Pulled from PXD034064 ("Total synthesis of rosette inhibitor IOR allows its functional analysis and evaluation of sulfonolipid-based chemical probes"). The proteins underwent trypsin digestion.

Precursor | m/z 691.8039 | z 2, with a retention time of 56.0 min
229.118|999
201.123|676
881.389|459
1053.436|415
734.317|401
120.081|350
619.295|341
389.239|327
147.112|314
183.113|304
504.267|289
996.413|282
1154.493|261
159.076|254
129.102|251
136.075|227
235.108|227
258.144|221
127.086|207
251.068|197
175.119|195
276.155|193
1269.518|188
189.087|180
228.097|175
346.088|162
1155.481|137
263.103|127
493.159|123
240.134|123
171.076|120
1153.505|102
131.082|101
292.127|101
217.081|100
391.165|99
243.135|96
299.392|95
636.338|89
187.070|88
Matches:
1. IDTGN[Deamidated]FDDDLEK, 99%
Formula: C58H87N13O26; Calculated mass: 1381.5885 Da; Error: +3.4 ppm; Bond coverage: 11 of 11; Protein match: 3-hydroxyacyl-CoA dehydrogenase (GCM10007049_11080, A0A918PRJ7)
Identified fragments:
- y1, 147.112
- y2, 276.155
- y3, 389.239
- y4, 504.267
- y5, 619.295
- y6, 734.317
- y7, 881.389
- y8, 996.413
- y9, 1053.436
- y10, 1154.493
- y11, 1269.518
- b2, 229.118
- y1-H2O, 129.102
- y2-H2O, 258.144
- a2, 201.123
- int. TG-CO, 131.082
- int. TG, 159.076
- int. DT-CO, 189.087
- int. DT, 217.081
- int. N[Deamidated]F-CO, 235.108
- int. LE, 243.135
- int. N[Deamidated]F, 263.103
- int. DDD, 346.088
- int. N[Deamidated]FDD, 493.159
- Imm-F, 120.081